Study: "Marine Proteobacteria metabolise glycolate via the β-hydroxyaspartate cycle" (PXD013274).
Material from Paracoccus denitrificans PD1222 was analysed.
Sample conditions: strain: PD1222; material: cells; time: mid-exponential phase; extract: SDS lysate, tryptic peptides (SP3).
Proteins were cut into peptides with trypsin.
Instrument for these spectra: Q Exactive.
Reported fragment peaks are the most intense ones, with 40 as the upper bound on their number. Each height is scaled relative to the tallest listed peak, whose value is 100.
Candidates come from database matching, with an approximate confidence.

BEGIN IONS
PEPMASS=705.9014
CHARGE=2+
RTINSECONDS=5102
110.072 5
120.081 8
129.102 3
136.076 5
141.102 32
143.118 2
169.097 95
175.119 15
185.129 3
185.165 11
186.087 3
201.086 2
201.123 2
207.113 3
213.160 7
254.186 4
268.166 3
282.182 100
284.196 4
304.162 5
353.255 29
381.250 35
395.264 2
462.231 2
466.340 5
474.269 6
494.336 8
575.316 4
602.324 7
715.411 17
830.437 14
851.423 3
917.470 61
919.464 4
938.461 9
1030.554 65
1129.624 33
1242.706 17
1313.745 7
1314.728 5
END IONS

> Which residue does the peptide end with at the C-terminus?
That is arginine (R).

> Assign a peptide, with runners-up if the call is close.
PALVLSDLQAVER (confidence 99%)

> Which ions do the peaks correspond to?
  175.119 y1
  304.162 y2
  474.269 y4
  602.324 y5
  715.411 y6
  830.437 y7
  917.470 y8
  1030.554 y9
  1129.624 y10
  1242.706 y11
  1313.745 y12
  169.097 b2
  282.182 b3
  381.250 b4
  494.336 b5
  141.102 a2
  254.186 a3
  353.255 a4
  466.340 a5
  185.129 internal AL
  185.165 internal LV-CO
  201.123 internal LS
  213.160 internal LV
  284.196 internal ALV

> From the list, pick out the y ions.
y1, y2, y4, y5, y6, y7, y8, y9, y10, y11 and y12.

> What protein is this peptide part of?
Phenylalanine--tRNA ligase beta subunit (pheT, A1B4B0), residues 698 to 710.